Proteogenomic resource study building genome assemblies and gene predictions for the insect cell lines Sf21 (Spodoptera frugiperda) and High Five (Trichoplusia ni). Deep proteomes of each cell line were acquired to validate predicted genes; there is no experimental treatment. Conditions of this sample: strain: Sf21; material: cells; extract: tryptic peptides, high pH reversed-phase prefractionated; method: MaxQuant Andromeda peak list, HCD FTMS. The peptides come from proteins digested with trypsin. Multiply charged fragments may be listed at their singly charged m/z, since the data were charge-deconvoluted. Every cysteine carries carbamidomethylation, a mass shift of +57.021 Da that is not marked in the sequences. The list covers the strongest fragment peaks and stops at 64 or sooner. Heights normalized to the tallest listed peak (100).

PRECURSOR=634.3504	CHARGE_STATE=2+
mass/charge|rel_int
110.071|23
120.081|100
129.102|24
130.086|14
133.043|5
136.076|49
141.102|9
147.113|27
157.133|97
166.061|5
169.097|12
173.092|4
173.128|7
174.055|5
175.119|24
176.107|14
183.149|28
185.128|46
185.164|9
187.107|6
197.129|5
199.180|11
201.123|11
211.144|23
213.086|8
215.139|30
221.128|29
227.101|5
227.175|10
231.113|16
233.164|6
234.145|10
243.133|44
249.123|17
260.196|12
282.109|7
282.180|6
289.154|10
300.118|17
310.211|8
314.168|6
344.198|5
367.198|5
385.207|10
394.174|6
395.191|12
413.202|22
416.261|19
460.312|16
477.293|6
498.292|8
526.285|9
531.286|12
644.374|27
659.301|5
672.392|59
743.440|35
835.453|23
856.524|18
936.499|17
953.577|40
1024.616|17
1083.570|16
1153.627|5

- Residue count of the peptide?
  Length: 11 residues.

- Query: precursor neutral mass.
  (m/z − 1.00728) × 2 = 1266.686 Da.

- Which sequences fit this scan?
  AIFTYPDSLIK
Probability correct: 99%

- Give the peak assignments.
  - 120.08: F immonium
- 129.10: y1-H2O
- 130.09: y1-NH3
- 136.08: Y immonium
- 147.11: y1
- 157.13: a2
- 185.13: b2
- 260.20: y2
- 282.11: int. PDS-H2O
- 300.12: int. PDS
- 413.20: int. PDSL
- 460.31: y4
- 526.29: int. PDSLI
- 672.39: y6
- 835.45: y7
- 936.50: y8
- 1083.57: y9